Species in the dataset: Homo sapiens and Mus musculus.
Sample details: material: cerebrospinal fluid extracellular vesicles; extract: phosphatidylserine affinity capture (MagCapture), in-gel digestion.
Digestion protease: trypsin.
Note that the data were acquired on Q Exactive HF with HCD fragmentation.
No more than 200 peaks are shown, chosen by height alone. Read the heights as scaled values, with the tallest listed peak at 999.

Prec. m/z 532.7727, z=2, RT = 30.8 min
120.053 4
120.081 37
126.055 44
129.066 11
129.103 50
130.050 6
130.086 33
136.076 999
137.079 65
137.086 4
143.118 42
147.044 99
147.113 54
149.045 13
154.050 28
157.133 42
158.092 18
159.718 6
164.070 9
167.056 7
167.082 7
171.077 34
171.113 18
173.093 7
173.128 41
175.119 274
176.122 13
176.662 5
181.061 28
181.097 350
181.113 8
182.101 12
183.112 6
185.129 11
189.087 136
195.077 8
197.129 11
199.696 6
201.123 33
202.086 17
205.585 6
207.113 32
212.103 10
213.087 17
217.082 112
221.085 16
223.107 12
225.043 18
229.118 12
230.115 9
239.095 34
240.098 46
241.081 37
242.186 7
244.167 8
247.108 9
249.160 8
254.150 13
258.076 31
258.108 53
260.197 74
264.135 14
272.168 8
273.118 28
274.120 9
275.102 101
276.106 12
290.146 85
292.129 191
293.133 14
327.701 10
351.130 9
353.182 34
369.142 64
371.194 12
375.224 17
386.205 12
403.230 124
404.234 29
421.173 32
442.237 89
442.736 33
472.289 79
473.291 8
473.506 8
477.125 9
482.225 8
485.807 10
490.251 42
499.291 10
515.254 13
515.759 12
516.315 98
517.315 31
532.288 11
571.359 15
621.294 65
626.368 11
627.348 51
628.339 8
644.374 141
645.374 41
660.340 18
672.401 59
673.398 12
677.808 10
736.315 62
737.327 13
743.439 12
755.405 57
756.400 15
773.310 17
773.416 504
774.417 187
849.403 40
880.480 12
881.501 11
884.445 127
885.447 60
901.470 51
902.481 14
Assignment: YQEQLLDR (confidence 99%)
Elemental formula: C46H73N13O16 | Theoretical neutral mass: 1063.5298 Da | Share of listed intensity explained: 62% | Bond coverage: 7 of 7 | Source protein: Charged multivesicular body protein 6 (CHMP6, Q96FZ7) | Position in protein: 69-76 | Neutral mass: 1063.531 Da
Fragment ions:
136.076,Imm-Y
137.079,Imm-Y isotope
158.092,y1-NH3
175.119,y1
176.122,y1 isotope
201.123,int. LD-CO
229.118,int. LD
230.115,int. QE-CO
240.098,int. QE-H2O
258.108,int. QE
264.135,a2
273.118,y2-NH3
274.120,y2-NH3 isotope
275.102,b2-NH3
276.106,b2-NH3 isotope
290.146,y2
292.129,b2
293.133,b2 isotope
353.182,int. EQL-H2O
371.194,int. EQL
386.205,y3-NH3
403.230,y3
404.234,y3 isotope
421.173,b3
442.237,y7-H2O²⁺
442.736,y7-H2O²⁺ isotope
499.291,y4-NH3
516.315,y4
517.315,y4 isotope
626.368,y5-H2O
627.348,y5-NH3
644.374,y5
645.374,y5 isotope
755.405,y6-H2O
773.416,y6
774.417,y6 isotope
884.445,y7-NH3
885.447,y7-NH3 isotope
901.470,y7
902.481,y7 isotope